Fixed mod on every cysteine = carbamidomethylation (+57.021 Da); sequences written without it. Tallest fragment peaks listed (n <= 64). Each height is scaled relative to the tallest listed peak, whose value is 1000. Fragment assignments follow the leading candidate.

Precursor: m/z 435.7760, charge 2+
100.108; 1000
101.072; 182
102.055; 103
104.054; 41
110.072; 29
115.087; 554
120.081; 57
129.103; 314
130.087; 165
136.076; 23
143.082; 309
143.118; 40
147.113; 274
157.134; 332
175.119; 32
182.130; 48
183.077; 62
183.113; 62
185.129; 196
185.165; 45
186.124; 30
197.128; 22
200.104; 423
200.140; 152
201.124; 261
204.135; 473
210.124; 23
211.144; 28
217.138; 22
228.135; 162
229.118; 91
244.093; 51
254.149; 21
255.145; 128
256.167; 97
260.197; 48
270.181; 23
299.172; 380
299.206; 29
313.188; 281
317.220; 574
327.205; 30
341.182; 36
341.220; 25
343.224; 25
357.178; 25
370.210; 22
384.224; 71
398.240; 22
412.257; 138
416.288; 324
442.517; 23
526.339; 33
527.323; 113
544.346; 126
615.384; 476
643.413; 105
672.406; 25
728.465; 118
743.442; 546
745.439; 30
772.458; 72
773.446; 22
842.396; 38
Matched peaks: 147.113: y1 +K | 204.135: y2 +G | 317.220: y3 +I | 416.288: y4 +V | 544.346: y5 +Q | 615.384: y6 +A | 728.465: y7 +L | 143.082: b2 +AA | 256.167: b3 +L | 327.205: b4 +A | 129.103: y1-H2O | 130.087: y1-NH3 | 186.124: y2-H2O | 299.206: y3-H2O | 527.323: y5-NH3 | 115.087: a2 | 270.181: int VIG | 299.172: int AQV | 313.188: int LAQ | 341.220: int QVI | 384.224: int ALAQ | 398.240: int QVIG | 412.257: int LAQV | 101.072: Imm-Q
Match: AALAQVIGK, probability 0.99
Modified residues: none
Chemical formula: C39H71N11O11
Monoisotopic mass: 869.5335 Da
Precursor mass error: +4.6 ppm
From protein: ABC transporter, solute-binding protein (FUT82_03110, A0A0B7GVX3)
Residues: 130-138
Neutral mass: 869.537 Da

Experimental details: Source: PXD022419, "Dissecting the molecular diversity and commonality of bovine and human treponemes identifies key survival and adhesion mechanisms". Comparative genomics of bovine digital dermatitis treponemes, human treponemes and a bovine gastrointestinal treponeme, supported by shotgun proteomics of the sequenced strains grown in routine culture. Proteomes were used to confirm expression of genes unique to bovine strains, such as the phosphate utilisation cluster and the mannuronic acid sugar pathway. The sample: material: cell pellet. Protease: trypsin. Mass spectrometer: Q Exactive.